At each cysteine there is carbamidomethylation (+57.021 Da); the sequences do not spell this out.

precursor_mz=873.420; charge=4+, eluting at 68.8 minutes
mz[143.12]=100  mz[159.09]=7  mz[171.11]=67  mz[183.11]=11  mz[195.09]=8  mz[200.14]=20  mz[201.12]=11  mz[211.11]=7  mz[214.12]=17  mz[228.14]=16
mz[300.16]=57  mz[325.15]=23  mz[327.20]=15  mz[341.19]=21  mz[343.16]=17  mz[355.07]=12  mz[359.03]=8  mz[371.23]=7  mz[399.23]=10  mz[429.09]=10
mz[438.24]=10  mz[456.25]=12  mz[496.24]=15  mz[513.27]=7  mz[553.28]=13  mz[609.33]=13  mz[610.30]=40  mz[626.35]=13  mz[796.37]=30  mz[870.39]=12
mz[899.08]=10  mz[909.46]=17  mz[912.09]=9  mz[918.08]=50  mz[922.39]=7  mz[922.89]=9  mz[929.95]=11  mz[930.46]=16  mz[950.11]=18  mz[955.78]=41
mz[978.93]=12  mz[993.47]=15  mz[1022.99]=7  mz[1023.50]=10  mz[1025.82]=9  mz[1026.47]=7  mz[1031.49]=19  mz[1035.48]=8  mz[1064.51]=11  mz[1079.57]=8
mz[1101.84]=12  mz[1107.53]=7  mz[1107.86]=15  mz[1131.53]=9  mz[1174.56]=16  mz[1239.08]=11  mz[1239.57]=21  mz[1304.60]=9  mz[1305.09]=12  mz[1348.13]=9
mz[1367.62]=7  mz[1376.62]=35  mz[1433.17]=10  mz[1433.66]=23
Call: GIEVNLLGSMESESWGHRGEENGLLWGPDGHK
How sure: 99%
Modifications: none
Elemental formula: C151H228N44O50S
Calculated monoisotopic mass: 3489.6372 Da
Matched intensity: 83%
Neutral mass: 3489.651 Da
Interpreted peaks: {"341.19": "y(3)", "553.28": "y(5)", "610.30": "y(6)", "796.37": "y(7)", "909.46": "y(8)", "1079.57": "y(10)", "929.95": "y(17)²⁺", "1022.99": "y(18)²⁺", "1174.56": "y(21)²⁺", "1239.08": "y(22)²⁺", "1304.60": "y(23)²⁺", "899.08": "y(24)³⁺", "1376.62": "y(25)²⁺", "918.08": "y(25)³⁺", "1433.17": "y(26)²⁺", "955.78": "y(26)³⁺", "993.47": "y(27)³⁺", "1031.49": "y(28)³⁺", "1064.51": "y(29)³⁺", "1107.53": "y(30)³⁺", "171.11": "b(2)", "300.16": "b(3)", "399.23": "b(4)", "513.27": "b(5)", "626.35": "b(6)", "1348.13": "b(25)²⁺", "1433.66": "y(13)-H2O", "1367.62": "y(25)-H2O²⁺", "496.24": "b(5)-NH3", "609.33": "b(6)-NH3", "143.12": "a(2)", "371.23": "a(4)", "195.09": "int(GH)", "200.14": "int(NL-CO)", "214.12": "int(VN)", "228.14": "int(NL)", "325.15": "int(EVN-H2O)", "327.20": "int(VNL)", "343.16": "int(EVN)", "456.25": "int(IEVN)", "159.09": "W immonium", "930.46": "y(17)²⁺+i", "1023.50": "y(18)²⁺+i", "1107.86": "y(30)³⁺+i", "1239.57": "y(22)²⁺+i"}

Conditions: Species of origin: Homo sapiens. The proteins had been digested by trypsin. Peptides were fragmented with HCD.